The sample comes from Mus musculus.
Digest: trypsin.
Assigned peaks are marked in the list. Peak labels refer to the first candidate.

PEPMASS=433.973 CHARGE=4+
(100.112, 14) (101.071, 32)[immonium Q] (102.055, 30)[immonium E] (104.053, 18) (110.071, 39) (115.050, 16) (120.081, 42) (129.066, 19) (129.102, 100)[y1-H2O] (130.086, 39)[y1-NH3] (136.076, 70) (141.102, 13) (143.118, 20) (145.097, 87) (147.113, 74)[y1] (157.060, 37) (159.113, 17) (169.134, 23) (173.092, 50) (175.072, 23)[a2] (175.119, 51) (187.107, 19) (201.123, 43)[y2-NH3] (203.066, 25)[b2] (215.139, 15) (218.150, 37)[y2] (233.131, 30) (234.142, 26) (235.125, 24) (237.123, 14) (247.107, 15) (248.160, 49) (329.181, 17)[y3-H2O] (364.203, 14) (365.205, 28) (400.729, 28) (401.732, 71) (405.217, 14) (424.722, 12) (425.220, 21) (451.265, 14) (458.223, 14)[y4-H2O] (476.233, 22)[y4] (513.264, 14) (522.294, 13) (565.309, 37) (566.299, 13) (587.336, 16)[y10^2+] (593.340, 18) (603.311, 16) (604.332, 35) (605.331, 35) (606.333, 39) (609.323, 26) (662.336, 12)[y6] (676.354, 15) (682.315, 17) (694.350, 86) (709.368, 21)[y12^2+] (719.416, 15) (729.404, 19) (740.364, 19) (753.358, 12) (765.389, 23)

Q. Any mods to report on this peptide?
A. No, none.

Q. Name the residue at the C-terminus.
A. The residue is lysine (K).

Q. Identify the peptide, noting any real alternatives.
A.
* SDLEDKRQVSVEEAK | 0.99

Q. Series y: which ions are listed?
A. y1, y2, y4, y6, y10 and y12.

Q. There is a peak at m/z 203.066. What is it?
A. m/z 203.066 is assigned as b2, that is, the first 2 residues (SD), charge 1+.

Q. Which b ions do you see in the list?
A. b2.